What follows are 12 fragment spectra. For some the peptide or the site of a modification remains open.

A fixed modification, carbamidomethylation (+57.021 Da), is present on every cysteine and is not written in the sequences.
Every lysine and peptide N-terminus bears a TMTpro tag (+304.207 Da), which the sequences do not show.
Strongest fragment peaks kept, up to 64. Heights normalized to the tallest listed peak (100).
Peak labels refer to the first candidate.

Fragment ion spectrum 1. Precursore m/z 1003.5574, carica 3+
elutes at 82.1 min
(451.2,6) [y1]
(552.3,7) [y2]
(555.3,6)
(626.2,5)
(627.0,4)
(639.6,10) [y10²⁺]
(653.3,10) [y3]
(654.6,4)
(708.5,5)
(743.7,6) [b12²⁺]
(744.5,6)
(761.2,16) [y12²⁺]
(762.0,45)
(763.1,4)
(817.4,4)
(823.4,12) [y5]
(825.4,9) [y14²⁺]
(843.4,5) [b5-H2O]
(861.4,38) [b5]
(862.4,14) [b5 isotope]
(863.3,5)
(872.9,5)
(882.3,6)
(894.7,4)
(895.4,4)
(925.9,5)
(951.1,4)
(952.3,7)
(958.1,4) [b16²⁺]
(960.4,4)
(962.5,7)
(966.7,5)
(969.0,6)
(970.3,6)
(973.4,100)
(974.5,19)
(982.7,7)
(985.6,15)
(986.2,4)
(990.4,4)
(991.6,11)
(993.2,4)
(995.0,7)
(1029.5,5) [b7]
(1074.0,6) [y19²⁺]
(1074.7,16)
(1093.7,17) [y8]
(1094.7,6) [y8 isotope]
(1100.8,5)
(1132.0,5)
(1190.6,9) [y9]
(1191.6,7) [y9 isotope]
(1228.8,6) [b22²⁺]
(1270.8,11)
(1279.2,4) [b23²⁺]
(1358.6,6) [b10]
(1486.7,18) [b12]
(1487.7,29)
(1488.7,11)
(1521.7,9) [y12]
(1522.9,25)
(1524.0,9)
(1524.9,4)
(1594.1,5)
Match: DLQTVPASLEGAPFSPAQAGLTTK as its M+1 isotope, probability 99%
PTMs: only the fixed ones; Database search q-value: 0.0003; Taxon: Homo sapiens; Precursor neutral mass: 3007.650 Da (M+1 peak)

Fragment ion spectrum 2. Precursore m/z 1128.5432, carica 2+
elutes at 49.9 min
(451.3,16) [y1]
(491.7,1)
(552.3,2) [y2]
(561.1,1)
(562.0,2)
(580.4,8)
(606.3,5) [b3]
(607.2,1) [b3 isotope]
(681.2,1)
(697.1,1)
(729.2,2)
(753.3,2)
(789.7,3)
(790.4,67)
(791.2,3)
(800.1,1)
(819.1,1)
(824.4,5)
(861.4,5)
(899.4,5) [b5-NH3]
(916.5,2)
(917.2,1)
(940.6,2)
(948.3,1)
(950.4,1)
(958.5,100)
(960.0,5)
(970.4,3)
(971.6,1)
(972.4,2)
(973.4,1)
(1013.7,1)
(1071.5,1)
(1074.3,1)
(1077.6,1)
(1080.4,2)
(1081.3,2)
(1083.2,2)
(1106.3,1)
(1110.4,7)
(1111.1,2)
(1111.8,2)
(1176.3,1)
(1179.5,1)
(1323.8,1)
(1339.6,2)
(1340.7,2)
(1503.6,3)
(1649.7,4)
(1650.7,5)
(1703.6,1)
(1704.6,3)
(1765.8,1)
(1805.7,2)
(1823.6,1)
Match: GEDFYCVTCHETK as its M+2 isotope, probability 75%
Precursor neutral mass: 2255.072 Da (M+2 peak)

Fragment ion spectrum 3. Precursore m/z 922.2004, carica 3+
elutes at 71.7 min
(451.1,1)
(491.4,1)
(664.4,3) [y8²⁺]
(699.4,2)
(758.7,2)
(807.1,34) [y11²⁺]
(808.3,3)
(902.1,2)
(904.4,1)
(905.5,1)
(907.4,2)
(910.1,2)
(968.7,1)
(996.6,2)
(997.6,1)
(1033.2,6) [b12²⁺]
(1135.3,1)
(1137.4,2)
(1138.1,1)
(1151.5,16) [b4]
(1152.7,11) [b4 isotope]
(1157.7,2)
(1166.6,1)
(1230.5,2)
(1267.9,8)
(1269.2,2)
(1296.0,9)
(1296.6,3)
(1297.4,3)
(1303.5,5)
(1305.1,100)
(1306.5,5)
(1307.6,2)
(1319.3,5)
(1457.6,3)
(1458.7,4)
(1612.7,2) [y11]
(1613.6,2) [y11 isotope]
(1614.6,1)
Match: WLKDGVELTREETFK as its M+1 isotope, probability 99%
PTMs: only the fixed ones; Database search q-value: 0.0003; Taxon: Homo sapiens; Precursor neutral mass: 2763.579 Da (M+1 peak)

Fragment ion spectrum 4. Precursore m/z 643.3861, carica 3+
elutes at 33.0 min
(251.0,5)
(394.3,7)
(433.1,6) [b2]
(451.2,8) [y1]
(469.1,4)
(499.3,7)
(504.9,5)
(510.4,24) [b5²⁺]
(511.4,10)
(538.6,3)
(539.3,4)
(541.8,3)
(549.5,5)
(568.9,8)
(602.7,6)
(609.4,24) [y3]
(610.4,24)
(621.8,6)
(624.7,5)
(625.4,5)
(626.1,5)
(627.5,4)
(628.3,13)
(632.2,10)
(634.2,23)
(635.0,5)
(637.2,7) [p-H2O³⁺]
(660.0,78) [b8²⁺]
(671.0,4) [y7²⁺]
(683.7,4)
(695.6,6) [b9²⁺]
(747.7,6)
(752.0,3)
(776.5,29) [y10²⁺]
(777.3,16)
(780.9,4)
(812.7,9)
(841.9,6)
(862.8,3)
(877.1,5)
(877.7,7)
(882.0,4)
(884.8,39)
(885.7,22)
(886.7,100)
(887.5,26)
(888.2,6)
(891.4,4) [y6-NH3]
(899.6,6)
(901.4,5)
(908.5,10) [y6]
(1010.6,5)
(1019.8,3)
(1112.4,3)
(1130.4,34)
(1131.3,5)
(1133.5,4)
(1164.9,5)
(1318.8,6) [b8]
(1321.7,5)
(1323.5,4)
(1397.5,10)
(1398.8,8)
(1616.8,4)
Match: AGPGKPSDASK as its M+1 isotope, probability 99%
PTMs: only the fixed ones; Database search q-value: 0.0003; Taxon: Homo sapiens; Precursor neutral mass: 1927.136 Da (M+1 peak)

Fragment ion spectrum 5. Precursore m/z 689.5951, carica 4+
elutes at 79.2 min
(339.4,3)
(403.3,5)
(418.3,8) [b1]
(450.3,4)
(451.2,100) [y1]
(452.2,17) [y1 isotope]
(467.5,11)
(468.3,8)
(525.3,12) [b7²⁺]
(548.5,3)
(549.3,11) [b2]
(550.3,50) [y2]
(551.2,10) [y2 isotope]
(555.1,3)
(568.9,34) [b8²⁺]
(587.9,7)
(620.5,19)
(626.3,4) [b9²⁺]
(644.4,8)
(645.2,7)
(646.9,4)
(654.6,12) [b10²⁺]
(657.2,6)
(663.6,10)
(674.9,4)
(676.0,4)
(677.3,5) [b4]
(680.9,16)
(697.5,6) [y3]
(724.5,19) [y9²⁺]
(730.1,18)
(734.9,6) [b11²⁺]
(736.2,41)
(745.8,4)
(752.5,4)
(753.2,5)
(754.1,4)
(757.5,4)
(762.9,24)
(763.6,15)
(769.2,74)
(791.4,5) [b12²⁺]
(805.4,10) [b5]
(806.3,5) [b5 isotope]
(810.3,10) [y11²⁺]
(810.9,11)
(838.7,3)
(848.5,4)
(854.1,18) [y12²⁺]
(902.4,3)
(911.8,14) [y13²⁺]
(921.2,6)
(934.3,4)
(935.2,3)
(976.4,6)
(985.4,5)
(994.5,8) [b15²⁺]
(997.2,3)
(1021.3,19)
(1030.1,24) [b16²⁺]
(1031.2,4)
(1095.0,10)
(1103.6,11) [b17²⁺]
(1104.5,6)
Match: LMAGQEDSN[Deamidated]GCINYEAFVK, probability 95%
PTMs: deamidation on N9; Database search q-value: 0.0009; Precursor neutral mass: 2754.351 Da

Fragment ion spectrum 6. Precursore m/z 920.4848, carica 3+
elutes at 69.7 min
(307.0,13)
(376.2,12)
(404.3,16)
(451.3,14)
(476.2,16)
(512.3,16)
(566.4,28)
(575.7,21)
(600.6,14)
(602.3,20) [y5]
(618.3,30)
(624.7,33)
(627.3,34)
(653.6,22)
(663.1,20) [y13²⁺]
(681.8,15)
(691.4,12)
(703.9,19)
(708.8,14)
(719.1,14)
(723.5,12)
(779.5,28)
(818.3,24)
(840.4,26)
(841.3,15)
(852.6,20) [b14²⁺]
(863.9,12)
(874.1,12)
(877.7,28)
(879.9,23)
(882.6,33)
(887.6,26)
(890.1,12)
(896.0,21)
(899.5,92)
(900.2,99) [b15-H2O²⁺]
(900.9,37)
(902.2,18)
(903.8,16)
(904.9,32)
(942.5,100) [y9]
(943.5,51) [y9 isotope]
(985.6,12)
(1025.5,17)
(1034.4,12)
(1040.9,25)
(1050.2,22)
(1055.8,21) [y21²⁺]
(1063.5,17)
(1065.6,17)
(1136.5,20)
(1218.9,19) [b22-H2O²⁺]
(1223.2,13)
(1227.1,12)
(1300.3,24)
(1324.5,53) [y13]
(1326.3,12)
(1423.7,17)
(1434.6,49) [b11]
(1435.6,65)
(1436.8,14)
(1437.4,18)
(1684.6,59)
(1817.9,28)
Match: ICAINSEGVGEPATLPGSVVAQER as its M+1 isotope, probability 60%
Precursor neutral mass: 2758.433 Da (M+1 peak)

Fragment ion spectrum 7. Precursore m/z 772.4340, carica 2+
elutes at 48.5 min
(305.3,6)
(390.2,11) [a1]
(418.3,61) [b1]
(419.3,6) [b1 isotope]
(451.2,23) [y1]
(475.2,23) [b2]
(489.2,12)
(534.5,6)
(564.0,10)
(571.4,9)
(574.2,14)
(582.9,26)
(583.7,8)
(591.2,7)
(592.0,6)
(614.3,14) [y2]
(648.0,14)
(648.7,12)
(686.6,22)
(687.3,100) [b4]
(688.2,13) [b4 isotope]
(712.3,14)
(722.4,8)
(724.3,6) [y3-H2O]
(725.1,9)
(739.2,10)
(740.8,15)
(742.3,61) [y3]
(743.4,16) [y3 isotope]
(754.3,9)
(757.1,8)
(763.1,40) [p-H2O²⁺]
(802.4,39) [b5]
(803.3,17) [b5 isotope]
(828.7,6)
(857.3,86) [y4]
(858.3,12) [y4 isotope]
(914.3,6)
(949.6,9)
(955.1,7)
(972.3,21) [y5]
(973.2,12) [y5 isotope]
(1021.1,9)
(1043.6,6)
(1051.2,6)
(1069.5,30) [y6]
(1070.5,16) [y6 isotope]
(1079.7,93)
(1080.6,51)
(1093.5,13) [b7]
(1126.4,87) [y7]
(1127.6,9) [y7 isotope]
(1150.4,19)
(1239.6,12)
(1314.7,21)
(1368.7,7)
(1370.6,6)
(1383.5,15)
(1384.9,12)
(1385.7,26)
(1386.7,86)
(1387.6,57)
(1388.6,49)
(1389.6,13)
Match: LGPN[Deamidated]DQYK, probability 98%
PTMs: deamidation on N4; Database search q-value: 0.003; Taxon: Homo sapiens; Precursor neutral mass: 1542.853 Da

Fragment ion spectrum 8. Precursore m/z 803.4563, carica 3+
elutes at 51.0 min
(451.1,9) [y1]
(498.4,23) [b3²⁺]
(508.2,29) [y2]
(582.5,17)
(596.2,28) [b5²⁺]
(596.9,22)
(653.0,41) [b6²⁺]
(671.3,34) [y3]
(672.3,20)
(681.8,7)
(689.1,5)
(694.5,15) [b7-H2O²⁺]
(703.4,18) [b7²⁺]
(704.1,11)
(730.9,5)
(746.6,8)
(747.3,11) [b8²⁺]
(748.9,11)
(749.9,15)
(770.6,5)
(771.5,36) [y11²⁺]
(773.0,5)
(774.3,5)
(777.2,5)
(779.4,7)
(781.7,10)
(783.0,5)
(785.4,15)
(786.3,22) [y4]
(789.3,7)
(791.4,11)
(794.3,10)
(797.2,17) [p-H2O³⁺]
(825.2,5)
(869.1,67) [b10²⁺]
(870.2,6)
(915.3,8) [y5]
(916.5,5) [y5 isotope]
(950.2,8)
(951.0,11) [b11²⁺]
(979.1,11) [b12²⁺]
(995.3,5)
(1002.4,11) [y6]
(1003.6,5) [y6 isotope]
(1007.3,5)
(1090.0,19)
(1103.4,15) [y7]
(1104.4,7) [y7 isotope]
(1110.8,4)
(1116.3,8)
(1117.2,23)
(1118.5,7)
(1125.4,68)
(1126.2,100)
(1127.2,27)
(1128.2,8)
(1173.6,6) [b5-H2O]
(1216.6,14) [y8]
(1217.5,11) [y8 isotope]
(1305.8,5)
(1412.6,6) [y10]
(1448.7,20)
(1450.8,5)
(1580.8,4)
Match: EKEPVLTSEDYGK as its M+1 isotope, probability 99%
PTMs: only the fixed ones; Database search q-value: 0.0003; Taxon: Homo sapiens; Precursor neutral mass: 2407.347 Da (M+1 peak)

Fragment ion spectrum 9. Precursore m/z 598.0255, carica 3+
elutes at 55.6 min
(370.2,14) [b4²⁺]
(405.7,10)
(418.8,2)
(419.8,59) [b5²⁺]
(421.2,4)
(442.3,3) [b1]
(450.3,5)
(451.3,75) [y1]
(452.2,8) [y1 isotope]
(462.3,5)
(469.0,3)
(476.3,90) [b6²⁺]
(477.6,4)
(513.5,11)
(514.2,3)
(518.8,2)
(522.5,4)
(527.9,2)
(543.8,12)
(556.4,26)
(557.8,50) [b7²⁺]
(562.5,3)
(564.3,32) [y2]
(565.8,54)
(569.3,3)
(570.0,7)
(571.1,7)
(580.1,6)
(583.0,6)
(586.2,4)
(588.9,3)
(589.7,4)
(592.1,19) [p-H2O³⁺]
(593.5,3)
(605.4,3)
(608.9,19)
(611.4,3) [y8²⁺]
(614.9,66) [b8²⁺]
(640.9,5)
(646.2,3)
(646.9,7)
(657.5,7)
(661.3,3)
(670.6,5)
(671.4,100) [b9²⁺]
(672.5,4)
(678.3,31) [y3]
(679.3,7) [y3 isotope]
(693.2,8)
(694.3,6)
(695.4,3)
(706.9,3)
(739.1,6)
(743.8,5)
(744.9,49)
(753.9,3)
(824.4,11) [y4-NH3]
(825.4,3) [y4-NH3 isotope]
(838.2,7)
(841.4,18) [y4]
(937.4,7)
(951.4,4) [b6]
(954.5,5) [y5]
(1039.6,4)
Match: HEPAVLYNLK, probability 99%
PTMs: only the fixed ones; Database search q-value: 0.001; Precursor neutral mass: 1791.055 Da; Termini: one end was not made by the enzyme

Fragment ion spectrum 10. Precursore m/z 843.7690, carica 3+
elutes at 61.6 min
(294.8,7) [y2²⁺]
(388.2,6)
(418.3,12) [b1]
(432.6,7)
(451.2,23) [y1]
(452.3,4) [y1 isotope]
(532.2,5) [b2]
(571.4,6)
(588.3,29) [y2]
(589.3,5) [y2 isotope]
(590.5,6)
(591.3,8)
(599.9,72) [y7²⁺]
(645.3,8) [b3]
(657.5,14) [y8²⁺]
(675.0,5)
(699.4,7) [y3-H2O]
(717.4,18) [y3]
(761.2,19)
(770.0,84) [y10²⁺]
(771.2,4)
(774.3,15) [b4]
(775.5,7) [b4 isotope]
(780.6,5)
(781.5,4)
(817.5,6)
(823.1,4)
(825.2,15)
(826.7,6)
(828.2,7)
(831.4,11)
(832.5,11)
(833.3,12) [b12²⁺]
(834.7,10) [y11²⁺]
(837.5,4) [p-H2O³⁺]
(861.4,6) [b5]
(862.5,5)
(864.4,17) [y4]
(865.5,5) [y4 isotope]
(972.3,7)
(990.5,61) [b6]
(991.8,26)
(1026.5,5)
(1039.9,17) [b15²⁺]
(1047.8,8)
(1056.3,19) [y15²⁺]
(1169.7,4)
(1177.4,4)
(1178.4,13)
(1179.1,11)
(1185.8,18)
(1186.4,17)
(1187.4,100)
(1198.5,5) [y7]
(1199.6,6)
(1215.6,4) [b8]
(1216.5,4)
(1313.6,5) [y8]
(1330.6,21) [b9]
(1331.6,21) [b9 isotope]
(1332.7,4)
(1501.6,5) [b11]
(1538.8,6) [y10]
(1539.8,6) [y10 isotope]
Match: INLESEPQDGNYFEHK as its M+1 isotope, probability 99%
PTMs: only the fixed ones; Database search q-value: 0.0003; Taxon: Homo sapiens; Precursor neutral mass: 2528.285 Da (M+1 peak)

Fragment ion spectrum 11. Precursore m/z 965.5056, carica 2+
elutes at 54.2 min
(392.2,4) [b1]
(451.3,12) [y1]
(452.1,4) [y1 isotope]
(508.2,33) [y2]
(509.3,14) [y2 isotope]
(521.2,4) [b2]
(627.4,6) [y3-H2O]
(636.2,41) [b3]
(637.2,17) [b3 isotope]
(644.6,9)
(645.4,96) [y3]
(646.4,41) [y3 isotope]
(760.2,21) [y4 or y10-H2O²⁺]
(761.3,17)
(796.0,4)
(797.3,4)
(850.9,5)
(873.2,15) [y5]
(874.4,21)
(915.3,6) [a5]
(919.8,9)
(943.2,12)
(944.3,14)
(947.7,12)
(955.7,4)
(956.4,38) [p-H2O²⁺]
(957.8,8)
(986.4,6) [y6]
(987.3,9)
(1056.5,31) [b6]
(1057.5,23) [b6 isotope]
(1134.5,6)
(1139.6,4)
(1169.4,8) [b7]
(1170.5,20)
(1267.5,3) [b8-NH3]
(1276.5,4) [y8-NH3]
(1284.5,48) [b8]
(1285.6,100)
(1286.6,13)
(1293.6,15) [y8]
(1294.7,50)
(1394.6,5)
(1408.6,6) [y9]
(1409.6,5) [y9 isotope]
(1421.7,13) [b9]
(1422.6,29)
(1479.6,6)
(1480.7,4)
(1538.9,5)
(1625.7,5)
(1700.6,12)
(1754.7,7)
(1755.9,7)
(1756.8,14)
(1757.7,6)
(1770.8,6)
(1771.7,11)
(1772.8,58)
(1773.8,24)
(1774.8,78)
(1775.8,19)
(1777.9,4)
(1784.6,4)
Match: SEDCFILDHGK as its M+1 isotope, probability 99%
PTMs: only the fixed ones; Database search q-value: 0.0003; Precursor neutral mass: 1928.997 Da (M+1 peak)

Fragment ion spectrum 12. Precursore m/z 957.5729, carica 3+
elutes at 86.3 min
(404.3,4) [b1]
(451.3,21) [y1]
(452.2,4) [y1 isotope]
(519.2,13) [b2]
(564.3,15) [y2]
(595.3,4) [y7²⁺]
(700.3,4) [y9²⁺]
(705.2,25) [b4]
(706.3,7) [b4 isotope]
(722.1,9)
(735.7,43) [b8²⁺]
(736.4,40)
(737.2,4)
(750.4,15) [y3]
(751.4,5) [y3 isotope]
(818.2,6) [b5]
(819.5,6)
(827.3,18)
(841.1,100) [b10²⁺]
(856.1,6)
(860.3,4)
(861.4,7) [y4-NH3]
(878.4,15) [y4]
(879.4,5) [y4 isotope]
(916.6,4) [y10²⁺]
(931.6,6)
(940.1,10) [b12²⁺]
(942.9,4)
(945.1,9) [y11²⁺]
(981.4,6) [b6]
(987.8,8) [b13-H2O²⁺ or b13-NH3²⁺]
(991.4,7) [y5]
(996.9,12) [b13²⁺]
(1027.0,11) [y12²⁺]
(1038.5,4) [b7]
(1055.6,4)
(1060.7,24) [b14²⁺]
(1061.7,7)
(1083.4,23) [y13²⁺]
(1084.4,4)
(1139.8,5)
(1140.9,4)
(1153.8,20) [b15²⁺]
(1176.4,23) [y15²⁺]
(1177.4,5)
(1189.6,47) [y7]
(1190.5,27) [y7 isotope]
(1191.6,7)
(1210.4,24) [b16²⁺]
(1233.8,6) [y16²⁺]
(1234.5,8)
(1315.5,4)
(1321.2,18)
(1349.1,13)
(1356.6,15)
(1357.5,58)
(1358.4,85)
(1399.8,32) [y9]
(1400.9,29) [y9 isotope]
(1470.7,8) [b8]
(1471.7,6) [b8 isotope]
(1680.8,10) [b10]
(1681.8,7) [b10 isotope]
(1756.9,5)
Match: VDADIYGKPIPTIQWIK as its M+1 isotope, probability 99%
PTMs: only the fixed ones; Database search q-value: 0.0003; Taxon: Homo sapiens; Precursor neutral mass: 2869.697 Da (M+1 peak)

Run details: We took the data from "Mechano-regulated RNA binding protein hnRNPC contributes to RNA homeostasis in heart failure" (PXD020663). Sample origin: Homo sapiens. Proteolysis: trypsin. MS instrument: Orbitrap Fusion Lumos | fragmentation: CID. Fragment tolerance: 0.5 m/z.